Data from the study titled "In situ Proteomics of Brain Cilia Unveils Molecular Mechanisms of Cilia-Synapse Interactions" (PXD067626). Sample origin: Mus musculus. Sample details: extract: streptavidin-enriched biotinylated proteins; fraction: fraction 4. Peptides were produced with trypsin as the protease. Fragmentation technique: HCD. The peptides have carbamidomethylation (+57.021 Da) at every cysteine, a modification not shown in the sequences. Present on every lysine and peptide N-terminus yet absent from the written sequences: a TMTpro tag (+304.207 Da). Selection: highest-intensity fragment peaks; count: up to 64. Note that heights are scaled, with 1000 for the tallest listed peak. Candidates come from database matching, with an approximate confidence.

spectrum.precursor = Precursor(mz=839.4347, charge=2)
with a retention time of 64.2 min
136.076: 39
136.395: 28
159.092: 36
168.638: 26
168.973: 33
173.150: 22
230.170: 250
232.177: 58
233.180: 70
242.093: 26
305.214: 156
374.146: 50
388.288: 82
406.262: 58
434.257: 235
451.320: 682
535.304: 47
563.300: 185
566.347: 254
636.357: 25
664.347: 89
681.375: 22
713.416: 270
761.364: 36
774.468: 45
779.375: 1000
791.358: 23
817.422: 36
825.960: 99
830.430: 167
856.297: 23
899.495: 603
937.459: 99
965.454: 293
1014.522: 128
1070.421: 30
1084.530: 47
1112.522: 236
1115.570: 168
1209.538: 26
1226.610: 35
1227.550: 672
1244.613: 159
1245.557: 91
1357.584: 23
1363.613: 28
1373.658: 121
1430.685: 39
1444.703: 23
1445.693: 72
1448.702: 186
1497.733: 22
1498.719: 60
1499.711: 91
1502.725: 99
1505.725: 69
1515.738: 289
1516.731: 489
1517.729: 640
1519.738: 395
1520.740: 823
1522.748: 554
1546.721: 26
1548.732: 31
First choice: EETDWFDK [0.99]
Molecular formula: C64[13C]14H114N12[15N]4O24
Precursor mass error: +0.3 ppm
Matched intensity: 53%
Precursor neutral mass: 1676.855 Da
Order not shown by the fragments: none
Explained peaks:
779.375 → b4
451.320 → y1
1227.550 → b7
899.495 → y4
965.454 → b5
713.416 → y3
566.347 → y2
1112.522 → b6
434.257 → b1
563.300 → b2
1115.570 → y6
830.430 → prec-H2O^2
1244.613 → y7
305.214 → intact tag
1014.522 → y5
937.459 → a5
664.347 → b3
406.262 → a1
1084.530 → a6
535.304 → a2
159.092 → Imm-W
761.364 → b4-H2O
1226.610 → y7-H2O
1209.538 → b7-H2O
636.357 → a3